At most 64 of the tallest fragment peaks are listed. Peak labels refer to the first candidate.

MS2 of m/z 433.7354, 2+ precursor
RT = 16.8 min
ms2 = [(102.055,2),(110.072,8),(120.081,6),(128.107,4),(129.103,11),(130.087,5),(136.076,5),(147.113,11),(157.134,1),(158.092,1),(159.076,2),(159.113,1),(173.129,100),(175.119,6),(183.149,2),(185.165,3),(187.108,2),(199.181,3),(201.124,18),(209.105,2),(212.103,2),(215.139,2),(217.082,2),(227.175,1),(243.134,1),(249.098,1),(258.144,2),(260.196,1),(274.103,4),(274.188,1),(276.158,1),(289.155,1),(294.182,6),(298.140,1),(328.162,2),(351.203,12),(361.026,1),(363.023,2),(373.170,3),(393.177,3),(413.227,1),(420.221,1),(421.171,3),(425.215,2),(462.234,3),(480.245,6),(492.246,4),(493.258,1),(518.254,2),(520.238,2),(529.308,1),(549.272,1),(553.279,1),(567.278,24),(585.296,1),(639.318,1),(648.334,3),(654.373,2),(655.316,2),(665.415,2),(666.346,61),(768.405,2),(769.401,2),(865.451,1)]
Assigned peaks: a2 (173.129), y6 (666.346), y5 (567.278), b2 (201.124), y3 (351.203), y1-H2O (129.103), y1 (147.113), y2 (294.182), imm. F (120.081), y4 (480.245), y1-NH3 (130.087), SEG internal (274.103), y4-H2O (462.234), SEGF internal (421.171), VSEG internal (373.170), y6-H2O (648.334), SE internal (217.082), VS internal (187.108), imm. E (102.055), y5-H2O (549.272), VS-CO internal (159.113)
ID: SIVSEGFK (prob. 0.99)
Modifications: none
Chemical formula: C39H63N9O13
Monoisotopic mass: 865.4545 Da
Mass error: +2.0 ppm
Matched intensity: 76%
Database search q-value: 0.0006
Protein match: Cold shock-like protein CspA (cspA, Q9KN00)
Protein positions: 36-43
Order not fixed by the main ion series: S1-I2

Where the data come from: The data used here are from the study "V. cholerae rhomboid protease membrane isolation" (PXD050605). Sample source (organism): Vibrio cholerae O1 biovar El Tor str. N16961. Cells lysed by French Press, membranes pelleted by ultracentrifugation, SDS-PAGE gel cut into 10 bands, in-gel trypsin digestion, nanoLC-MS/MS on Orbitrap Fusion Lumos, data-dependent acquisition. The sample: strain: N16961; material: membrane fraction; fraction: gel band 10. Peptides were produced with trypsin as the protease. The measurements were made on Orbitrap Fusion Lumos.